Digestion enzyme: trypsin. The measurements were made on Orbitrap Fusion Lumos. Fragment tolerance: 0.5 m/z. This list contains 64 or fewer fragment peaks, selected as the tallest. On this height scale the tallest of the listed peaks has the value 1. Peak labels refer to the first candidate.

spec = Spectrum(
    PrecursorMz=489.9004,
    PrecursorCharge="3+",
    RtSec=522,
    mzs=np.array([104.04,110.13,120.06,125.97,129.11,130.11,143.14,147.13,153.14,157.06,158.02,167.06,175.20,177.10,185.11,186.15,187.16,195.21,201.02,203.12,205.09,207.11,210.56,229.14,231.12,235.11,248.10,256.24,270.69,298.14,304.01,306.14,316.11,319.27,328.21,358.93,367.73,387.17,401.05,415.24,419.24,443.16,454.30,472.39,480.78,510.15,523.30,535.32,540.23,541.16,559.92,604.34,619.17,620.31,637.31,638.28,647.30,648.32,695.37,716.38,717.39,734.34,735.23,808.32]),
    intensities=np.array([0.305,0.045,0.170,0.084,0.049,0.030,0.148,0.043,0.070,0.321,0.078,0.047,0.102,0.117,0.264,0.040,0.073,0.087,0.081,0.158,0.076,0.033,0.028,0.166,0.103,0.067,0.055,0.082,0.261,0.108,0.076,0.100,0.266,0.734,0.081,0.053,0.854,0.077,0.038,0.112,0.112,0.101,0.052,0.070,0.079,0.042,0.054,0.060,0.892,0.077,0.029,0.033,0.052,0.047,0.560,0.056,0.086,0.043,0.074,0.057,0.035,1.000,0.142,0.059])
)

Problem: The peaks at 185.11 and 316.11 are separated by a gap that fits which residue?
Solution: The residue matching the gap of 131.00 is methionine (M), residue mass 131.04.

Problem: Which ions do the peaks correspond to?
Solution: 175.20 [y1] | 306.14 [y2] | 443.16 [y3] | 540.23 [y4] | 270.69 [y4++] | 637.31 [y5] | 319.27 [y5++] | 185.11 [b2] | 316.11 [b3] | 415.24 [b4] | 647.30 [b12++] | 167.06 [b2-H2O] | 298.14 [b3-H2O] | 387.17 [a4] | 157.06 [a2 or y1-H2O] | 367.73 [y6++ or b7++] | 734.34 [y6 or b7] | 104.04 [M immonium] | 110.13 [H immonium] | 120.06 [F immonium] | 541.16 [y4 M+1]

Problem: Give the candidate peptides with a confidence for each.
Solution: SPMVGFDPPPHMR, confident, 99%

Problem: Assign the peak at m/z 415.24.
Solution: Identity of m/z 415.24: b4 - the first 4 residues (SPMV), charge 1+.

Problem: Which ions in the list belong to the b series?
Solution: b2, b3, b4 and b12.